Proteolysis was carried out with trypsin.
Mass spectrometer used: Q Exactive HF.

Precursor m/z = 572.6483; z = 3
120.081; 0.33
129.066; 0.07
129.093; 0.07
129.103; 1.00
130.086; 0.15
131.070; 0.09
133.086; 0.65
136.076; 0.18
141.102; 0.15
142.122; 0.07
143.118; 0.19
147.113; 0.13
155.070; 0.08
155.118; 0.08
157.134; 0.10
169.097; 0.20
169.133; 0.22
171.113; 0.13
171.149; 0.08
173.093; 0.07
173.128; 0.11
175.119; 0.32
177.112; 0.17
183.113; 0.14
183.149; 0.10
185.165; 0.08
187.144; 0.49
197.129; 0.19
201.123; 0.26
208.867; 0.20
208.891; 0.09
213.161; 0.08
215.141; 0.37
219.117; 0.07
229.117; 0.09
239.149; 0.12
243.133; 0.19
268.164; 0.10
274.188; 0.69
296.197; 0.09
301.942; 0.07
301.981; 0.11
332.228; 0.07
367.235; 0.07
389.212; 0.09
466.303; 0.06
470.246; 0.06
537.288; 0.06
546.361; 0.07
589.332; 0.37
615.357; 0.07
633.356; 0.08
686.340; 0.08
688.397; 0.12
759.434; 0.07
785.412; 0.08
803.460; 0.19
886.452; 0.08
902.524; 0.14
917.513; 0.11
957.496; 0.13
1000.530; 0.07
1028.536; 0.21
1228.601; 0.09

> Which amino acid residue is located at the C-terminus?
Residue: arginine (R).

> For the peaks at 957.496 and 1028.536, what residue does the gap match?
The difference is 71.040, which corresponds to alanine (A), residue mass 71.037.

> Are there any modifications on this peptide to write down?
No reportable modification.

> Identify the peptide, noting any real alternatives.
#1 TLADREISAAVSIDVR (confidence 0.99)

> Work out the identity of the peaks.
| m/z | ion |
|---|---|
| 175.119 | y1 |
| 187.144 | a2 |
| 197.129 | b2-H2O |
| 215.141 | b2 |
| 268.164 | b3-H2O |
| 274.188 | y2 |
| 389.212 | y3 |
| 470.246 | b9-H2O++ |
| 589.332 | y5 |
| 686.340 | b6 |
| 688.397 | y6 |
| 759.434 | y7 |
| 886.452 | b8 |
| 917.513 | y9 |
| 957.496 | b9 |
| 1028.536 | b10 |